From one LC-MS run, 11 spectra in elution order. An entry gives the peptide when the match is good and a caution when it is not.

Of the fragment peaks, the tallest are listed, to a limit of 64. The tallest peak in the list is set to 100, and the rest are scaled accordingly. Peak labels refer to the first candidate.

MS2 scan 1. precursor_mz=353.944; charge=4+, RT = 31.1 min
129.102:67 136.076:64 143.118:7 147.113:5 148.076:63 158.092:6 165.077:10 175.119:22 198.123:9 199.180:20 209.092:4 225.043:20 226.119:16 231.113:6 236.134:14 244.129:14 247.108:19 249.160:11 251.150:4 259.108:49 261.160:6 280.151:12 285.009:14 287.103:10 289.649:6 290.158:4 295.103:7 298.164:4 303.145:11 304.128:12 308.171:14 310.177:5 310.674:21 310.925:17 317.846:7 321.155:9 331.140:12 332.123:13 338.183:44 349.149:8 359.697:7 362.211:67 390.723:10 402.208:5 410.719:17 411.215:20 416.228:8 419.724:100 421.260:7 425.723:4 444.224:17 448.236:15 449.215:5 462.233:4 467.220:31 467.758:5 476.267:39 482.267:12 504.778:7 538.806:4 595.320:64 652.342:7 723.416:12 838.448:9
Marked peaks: no ion series assigned
First choice: not identified

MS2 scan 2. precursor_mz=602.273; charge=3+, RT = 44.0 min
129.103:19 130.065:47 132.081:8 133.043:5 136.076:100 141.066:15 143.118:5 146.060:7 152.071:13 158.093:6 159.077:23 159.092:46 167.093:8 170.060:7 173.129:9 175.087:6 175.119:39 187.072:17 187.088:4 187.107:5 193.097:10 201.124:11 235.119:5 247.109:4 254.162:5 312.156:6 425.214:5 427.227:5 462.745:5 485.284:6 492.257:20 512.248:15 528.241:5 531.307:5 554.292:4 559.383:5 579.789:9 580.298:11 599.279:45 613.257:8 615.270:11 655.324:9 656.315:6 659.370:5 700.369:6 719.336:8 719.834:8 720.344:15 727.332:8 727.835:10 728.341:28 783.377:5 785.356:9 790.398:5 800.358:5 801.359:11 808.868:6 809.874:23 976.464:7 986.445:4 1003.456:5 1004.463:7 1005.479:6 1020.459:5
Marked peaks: [(136.076, "Imm-Y"), (158.093, "y1-NH3"), (159.077, "a2"), (159.092, "Imm-W"), (175.119, "y1"), (187.072, "b2"), (254.162, "PR internal"), (425.214, "y3"), (512.248, "y4"), (599.279, "y5"), (719.336, "y11-H2O(2+)"), (719.834, "y11-NH3(2+)"), (728.341, "y11(2+)"), (801.359, "y6"), (809.874, "y12(2+)"), (976.464, "a8"), (986.445, "b8-H2O"), (1004.463, "b8")]
First choice: GEYPRWNTW(ox)SSSYR
Chance of being right: 55%
Lower-ranked matches: GEYPRW(ox)NTWSSSYR (10%); GEYP(ox)RWNTWSSSYR (10%); another sequence or form (25%)

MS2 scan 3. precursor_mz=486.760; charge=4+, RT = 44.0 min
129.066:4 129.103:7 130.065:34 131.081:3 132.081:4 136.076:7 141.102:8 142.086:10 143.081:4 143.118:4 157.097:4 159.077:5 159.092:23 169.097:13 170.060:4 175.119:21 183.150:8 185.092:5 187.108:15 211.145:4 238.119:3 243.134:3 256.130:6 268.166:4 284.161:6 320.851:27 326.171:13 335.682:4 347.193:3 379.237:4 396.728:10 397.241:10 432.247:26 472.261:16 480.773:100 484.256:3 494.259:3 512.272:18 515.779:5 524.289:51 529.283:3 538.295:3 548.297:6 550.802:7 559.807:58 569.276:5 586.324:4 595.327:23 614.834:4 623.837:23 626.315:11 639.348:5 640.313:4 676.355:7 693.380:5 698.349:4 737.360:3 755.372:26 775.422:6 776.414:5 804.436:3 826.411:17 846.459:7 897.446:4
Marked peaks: [(129.066, "GA internal"), (131.081, "AS-CO internal"), (141.102, "PA-CO internal"), (143.081, "AA internal"), (157.097, "SP-CO internal"), (159.077, "AS internal"), (159.092, "Imm-W"), (169.097, "PA internal"), (175.119, "y1"), (183.150, "PI-CO internal"), (185.092, "SP internal"), (211.145, "PI internal"), (238.119, "ASP-H2O internal"), (256.130, "ASP internal"), (268.166, "PAV internal"), (284.161, "b2"), (320.851, "y8(3+)"), (326.171, "PID internal"), (347.193, "y5(2+)"), (379.237, "b3-H2O"), (396.728, "y6(2+)"), (397.241, "b3"), (432.247, "y7(2+)"), (472.261, "y8-NH3(2+)"), (480.773, "y8(2+)"), (494.259, "b4-H2O"), (512.272, "b4"), (515.779, "y9-NH3(2+)"), (524.289, "y9(2+)"), (548.297, "y4-NH3"), (550.802, "y10-H2O(2+)"), (559.807, "y10(2+)"), (569.276, "PIDWG internal"), (586.324, "y11-H2O(2+)"), (595.327, "y11(2+)"), (614.834, "y12-H2O(2+)"), (623.837, "y12(2+)"), (640.313, "PIDWGA internal"), (676.355, "y5-NH3"), (693.380, "y5"), (698.349, "b5"), (737.360, "b6-H2O"), (755.372, "b6"), (775.422, "y6-NH3"), (826.411, "b7"), (846.459, "y7-NH3"), (897.446, "b8")]
First choice: K(cm)PIDWGAASPAVQSFRR
Chance of being right: 75%
Lower-ranked matches: another sequence or form (25%)

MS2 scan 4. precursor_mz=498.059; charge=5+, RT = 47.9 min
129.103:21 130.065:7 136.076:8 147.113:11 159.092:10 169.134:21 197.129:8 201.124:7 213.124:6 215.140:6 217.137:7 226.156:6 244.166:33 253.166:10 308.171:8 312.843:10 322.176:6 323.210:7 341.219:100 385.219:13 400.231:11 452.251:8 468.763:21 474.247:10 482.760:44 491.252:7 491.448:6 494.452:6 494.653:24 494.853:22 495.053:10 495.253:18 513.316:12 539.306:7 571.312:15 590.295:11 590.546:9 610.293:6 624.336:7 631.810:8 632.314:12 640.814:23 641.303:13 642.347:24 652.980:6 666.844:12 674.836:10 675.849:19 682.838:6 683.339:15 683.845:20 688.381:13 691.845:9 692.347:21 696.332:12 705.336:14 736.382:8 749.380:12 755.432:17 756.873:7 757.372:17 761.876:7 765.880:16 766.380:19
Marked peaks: no ion series assigned
First choice: unidentified

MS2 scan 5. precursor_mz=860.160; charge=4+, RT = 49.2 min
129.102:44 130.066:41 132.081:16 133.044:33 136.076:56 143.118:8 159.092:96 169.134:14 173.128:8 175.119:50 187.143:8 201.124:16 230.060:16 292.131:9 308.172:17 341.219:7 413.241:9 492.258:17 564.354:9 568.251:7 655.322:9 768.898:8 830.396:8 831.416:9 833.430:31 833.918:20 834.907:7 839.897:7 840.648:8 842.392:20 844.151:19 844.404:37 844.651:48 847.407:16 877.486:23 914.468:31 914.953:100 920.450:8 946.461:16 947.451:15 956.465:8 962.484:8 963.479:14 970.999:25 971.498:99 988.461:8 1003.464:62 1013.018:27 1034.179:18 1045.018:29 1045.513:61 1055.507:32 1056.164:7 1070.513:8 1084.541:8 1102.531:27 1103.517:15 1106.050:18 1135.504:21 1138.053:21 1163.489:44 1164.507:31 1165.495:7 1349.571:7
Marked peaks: [(133.044, "a1"), (136.076, "Imm-Y"), (159.092, "Imm-W"), (173.128, "SI-CO internal"), (175.119, "y1"), (201.124, "SI internal"), (292.131, "YQ internal"), (564.354, "y4"), (768.898, "y12(2+)"), (833.430, "y13(2+)"), (842.392, "b7-NH3"), (844.151, "prec-CH4SO(4+)"), (844.404, "prec-CH4SO(4+) isotope"), (844.651, "prec-CH4SO(4+) 2nd isotope"), (877.486, "y7"), (914.953, "y14(2+)"), (962.484, "y15-H2O(2+)"), (971.498, "y15(2+)"), (988.461, "y23(3+)"), (1003.464, "b9"), (1013.018, "y16-CH4SO(2+)"), (1045.018, "y16(2+)"), (1045.513, "y16(2+) isotope"), (1106.050, "y17-CH4SO(2+)"), (1135.504, "b18(2+)"), (1138.053, "y17(2+)"), (1163.489, "b10"), (1349.571, "b11")]
First choice: C(cam)NSIRVESGC(cam)WM(ox)LYERPN(deam)YQGQQYLLR
Chance of being right: 75%
Lower-ranked matches: C(cam)NSIRVESGC(cam)WM(ox)LYERPNYQ(deam)GQQYLLR (10%); another sequence or form (15%)

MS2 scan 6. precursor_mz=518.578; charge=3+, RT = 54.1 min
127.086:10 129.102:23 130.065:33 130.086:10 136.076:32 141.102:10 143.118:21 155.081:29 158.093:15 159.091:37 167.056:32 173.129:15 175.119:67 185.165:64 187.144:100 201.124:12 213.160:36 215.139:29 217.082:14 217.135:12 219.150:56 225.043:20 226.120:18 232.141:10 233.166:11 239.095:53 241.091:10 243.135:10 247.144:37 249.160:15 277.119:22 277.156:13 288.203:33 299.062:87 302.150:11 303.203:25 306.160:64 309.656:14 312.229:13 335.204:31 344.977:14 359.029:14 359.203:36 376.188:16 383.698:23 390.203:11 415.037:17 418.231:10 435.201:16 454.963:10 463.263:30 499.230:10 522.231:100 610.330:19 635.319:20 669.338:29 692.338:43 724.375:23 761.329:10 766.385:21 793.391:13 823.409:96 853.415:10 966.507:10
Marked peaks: [(158.093, "y1-NH3"), (159.091, "Imm-W"), (175.119, "y1"), (226.120, "b2"), (306.160, "y2"), (435.201, "y3"), (499.230, "b4"), (522.231, "y4"), (635.319, "y5"), (692.338, "y6"), (761.329, "b6"), (793.391, "y7")]
First choice: (cam)-APSWFDTGLSEMR
Chance of being right: 65%
Lower-ranked matches: another sequence or form (35%)

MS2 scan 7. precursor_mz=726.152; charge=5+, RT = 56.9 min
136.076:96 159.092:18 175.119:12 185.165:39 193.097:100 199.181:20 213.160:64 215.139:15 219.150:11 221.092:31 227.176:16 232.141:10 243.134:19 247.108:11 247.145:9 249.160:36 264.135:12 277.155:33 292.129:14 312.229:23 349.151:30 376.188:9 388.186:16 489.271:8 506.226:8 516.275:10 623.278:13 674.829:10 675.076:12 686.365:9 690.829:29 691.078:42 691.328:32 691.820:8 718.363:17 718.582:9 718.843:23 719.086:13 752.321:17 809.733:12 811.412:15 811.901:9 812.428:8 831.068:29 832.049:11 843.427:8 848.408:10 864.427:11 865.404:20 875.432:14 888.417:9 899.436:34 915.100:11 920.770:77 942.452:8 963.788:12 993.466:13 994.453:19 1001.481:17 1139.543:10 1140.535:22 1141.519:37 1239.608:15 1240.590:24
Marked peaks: [(136.076, "Imm-Y"), (159.092, "Imm-W"), (175.119, "y1"), (193.097, "a2"), (221.092, "b2"), (349.151, "b3"), (516.275, "y8(2+)"), (843.427, "y14-CH4SO(2+)"), (875.432, "y14(2+)"), (994.453, "b16-H2O(2+)")]
First choice: GYQYLLEPGDFRHWNEWGAFQPQM(ox)QSLRR isolated at M+1
Chance of being right: 30%
Lower-ranked matches: GYQYLLEPGDFRHWNEWGAFQ(deam)PQM(ox)QSLRR (20%); another sequence or form (50%)

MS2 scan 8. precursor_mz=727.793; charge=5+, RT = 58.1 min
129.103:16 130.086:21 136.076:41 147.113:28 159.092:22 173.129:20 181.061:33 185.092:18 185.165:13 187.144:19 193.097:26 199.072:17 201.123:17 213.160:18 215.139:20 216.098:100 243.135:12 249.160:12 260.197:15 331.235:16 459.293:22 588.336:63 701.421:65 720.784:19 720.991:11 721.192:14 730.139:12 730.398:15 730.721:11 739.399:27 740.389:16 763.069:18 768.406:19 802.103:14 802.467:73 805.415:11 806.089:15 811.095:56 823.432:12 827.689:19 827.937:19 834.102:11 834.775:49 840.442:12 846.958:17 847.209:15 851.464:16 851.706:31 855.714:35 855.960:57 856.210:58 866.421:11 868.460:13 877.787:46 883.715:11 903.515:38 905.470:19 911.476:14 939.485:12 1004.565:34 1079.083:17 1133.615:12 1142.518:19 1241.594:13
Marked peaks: [(129.103, "y1-H2O"), (130.086, "y1-NH3"), (147.113, "y1"), (173.129, "LS-CO internal"), (185.165, "VL-CO internal"), (187.144, "TL-CO internal"), (199.072, "b2-NH3"), (201.123, "LS internal"), (213.160, "VL internal"), (215.139, "TL internal"), (216.098, "b2"), (243.135, "LE internal"), (260.197, "y2"), (331.235, "y3"), (459.293, "y4"), (588.336, "y5"), (701.421, "y6"), (730.721, "b19(3+)"), (768.406, "b20(3+)"), (802.467, "y7"), (811.095, "b21(3+)"), (834.775, "b22(3+)"), (877.787, "b23(3+)"), (903.515, "y8"), (911.476, "b24(3+)"), (1004.565, "y9"), (1079.083, "y19(2+)"), (1133.615, "y10")]
First choice: SQLEEGREVLSHLQAQRVELQAQ(deam)TTTLEQAIK
Chance of being right: 35%
Lower-ranked matches: SQLEEGREVLSHLQAQRVELQAQTTTLEQAIK isolated at M+1 (30%); SQLEEGREVLSHLQAQRVELQ(deam)AQTTTLEQAIK (10%); SQLEEGREVLSHLQ(deam)AQRVELQAQTTTLEQAIK (10%); another sequence or form (15%)

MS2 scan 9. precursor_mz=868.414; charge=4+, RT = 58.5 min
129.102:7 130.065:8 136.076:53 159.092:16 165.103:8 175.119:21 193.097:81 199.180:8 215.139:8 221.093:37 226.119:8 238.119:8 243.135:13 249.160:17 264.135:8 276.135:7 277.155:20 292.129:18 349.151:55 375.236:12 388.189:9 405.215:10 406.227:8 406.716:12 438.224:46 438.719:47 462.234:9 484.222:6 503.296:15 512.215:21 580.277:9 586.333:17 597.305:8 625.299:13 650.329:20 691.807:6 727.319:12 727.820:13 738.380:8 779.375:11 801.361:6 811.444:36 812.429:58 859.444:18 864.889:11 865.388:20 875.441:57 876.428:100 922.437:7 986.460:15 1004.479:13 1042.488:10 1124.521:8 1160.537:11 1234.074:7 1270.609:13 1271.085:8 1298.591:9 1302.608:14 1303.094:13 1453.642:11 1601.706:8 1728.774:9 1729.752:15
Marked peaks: [(136.076, "Imm-Y"), (159.092, "Imm-W"), (175.119, "y1"), (193.097, "a2"), (215.139, "LE-CO internal"), (221.093, "b2"), (226.119, "PQ internal"), (243.135, "LE internal"), (249.160, "YL-CO internal"), (264.135, "YQ-CO internal"), (276.135, "GAF internal"), (277.155, "YL internal"), (292.129, "YQ internal"), (349.151, "b3"), (375.236, "y3"), (405.215, "QYL internal"), (406.227, "y7-CH4SO(2+)"), (438.224, "y7(2+)"), (484.222, "a4"), (503.296, "y4"), (512.215, "b4"), (586.333, "y5-CH4SO"), (597.305, "a5"), (625.299, "b5"), (650.329, "y5"), (738.380, "b6"), (811.444, "y7-CH4SO"), (875.441, "y7"), (1004.479, "y8"), (1160.537, "b19(2+)"), (1234.074, "b20(2+)"), (1298.591, "b21(2+)"), (1302.608, "y21(2+)")]
First choice: GYQYLLEPGDFRHWNEWGAFQ(deam)PQM(ox)QSLR
Chance of being right: 65%
Lower-ranked matches: GYQYLLEPGDFRHWNEWGAFQPQ(deam)M(ox)QSLR (15%); another sequence or form (20%)

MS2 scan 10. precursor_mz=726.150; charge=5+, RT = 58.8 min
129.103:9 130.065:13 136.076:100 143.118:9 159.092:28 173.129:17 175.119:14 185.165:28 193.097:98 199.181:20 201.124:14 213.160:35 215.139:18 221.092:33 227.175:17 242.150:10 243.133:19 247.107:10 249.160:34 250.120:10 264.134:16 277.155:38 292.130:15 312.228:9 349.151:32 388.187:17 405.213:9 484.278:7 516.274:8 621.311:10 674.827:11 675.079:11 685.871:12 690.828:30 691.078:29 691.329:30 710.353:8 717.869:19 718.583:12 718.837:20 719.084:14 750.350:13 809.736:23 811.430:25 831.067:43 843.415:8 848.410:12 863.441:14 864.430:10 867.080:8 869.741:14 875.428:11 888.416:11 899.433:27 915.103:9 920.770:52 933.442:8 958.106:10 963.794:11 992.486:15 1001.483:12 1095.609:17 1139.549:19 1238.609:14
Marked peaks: [(136.076, "Imm-Y"), (159.092, "Imm-W"), (175.119, "y1"), (193.097, "a2"), (221.092, "b2"), (349.151, "b3"), (405.213, "QYL internal"), (484.278, "y8-CH4SO(2+)"), (516.274, "y8(2+)"), (685.871, "y12-CH4SO(2+)"), (717.869, "y12(2+)"), (831.067, "y19(3+)"), (875.428, "y14(2+)"), (888.416, "y21(3+)"), (920.770, "y22(3+)"), (1001.483, "y24(3+)"), (1095.609, "y9-CH4SO")]
First choice: GYQYLLEPGDFRHWN(deam)EWGAFQPQM(ox)QSLRR
Chance of being right: 55%
Lower-ranked matches: GYQYLLEPGDFRHWNEWGAFQPQM(ox)QSLRR isolated at M+1 (20%); GYQYLLEPGDFRHWN(deam)EWGAFQP(ox)QMQSLRR (5%); another sequence or form (20%)

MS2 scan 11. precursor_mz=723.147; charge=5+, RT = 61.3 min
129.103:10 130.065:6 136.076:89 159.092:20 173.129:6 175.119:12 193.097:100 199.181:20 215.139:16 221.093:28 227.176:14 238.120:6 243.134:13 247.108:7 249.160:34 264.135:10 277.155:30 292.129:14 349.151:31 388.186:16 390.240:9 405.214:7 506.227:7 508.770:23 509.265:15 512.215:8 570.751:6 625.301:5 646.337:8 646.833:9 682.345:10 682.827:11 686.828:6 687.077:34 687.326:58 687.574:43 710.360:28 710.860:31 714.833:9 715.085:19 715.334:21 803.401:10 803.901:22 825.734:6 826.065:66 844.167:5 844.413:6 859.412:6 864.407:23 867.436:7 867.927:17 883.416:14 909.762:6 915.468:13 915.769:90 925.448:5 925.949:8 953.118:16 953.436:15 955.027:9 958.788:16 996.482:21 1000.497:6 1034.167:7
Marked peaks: [(136.076, "Imm-Y"), (159.092, "Imm-W"), (175.119, "y1"), (193.097, "a2"), (199.181, "LL-CO internal"), (215.139, "LE-CO internal"), (221.093, "b2"), (227.176, "LL internal"), (243.134, "LE internal"), (249.160, "YL-CO internal"), (264.135, "YQ-CO internal"), (277.155, "YL internal"), (292.129, "YQ internal"), (349.151, "b3"), (390.240, "YLL internal"), (405.214, "QYL internal"), (509.265, "y8(2+)"), (512.215, "b4"), (625.301, "b5"), (646.833, "y10(2+)"), (682.345, "y11(2+)"), (710.860, "y12(2+)"), (803.901, "y13(2+)"), (826.065, "y19(3+)"), (859.412, "y14-H2O(2+)"), (864.407, "y20(3+)"), (867.436, "b7"), (883.416, "y21(3+)"), (915.769, "y22(3+)"), (925.448, "y15(2+)"), (925.949, "y15(2+) isotope"), (958.788, "y23(3+)"), (996.482, "y24(3+)"), (1000.497, "y8-NH3"), (1034.167, "y25(3+)")]
First choice: GYQYLLEPGDFRHWNEWGAFQPQ(deam)MQ(deam)SLRR
Chance of being right: 40%
Lower-ranked matches: GYQYLLEPGDFRHWN(deam)EWGAFQPQ(deam)MQSLRR (15%); GYQYLLEPGDFRHWN(deam)EWGAFQPQMQ(deam)SLRR (15%); GYQYLLEPGDFRHWNEWGAFQ(deam)PQ(deam)MQSLRR (5%); another sequence or form (25%)

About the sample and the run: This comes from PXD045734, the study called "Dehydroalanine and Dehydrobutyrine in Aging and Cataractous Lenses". Sample species: Homo sapiens. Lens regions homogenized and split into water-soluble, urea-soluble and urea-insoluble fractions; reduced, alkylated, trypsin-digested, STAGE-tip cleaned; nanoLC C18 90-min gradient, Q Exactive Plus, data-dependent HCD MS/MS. The sample: material: lens fiber cells; extract: urea-insoluble fraction; lens region: inner nucleus. Proteins were proteolysed with trypsin. Fragmentation = HCD.